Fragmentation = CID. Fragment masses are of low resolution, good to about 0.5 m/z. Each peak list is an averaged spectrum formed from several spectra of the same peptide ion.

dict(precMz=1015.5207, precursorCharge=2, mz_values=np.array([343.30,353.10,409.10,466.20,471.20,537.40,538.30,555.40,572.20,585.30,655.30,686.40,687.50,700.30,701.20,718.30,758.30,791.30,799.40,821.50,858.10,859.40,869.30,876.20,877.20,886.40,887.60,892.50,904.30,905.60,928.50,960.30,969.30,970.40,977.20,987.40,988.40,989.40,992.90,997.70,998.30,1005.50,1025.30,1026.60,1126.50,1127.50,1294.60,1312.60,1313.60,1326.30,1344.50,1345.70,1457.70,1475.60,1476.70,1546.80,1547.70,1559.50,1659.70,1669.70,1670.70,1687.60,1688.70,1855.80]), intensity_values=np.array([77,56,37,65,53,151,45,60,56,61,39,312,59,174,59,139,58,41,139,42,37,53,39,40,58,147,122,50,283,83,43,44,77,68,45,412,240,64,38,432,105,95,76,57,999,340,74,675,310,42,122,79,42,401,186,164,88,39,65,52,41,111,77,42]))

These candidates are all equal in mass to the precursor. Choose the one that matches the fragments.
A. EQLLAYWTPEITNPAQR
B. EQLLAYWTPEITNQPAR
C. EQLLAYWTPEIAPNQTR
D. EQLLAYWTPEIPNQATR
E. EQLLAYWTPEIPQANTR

EQLLAYWTPEITNQPAR, choice B. Matched b and y fragment ions: 18 for A, 20 for B, 15 for C, 15 for D and 15 for E.

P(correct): 0.99
Labelled peaks: b3-H2O at 353.10 | b4-H2O at 466.20 | y4 at 471.20 | b5-H2O at 537.40 | y5 at 585.30 | y6 at 686.40 | y6 M+1 at 687.50 | b6-H2O at 700.30 | b6 at 718.30 | y7 at 799.40 | b7-H2O at 886.40 | b7 at 904.30 | y8 at 928.50 | b8-H2O at 987.40 | b8 at 1005.50 | y9 at 1025.30 | y10 at 1126.50 | y10 M+1 at 1127.50 | y11-H2O at 1294.60 | y11 at 1312.60 | y11 M+1 at 1313.60 | b11 at 1344.50 | b11 M+1 at 1345.70 | y12-H2O at 1457.70 | y12 at 1475.60 | y12 M+1 at 1476.70 | y13 at 1546.80 | y13 M+1 at 1547.70 | b14-H2O at 1669.70 | b14 at 1687.60 | b14 M+1 at 1688.70 | b16 at 1855.80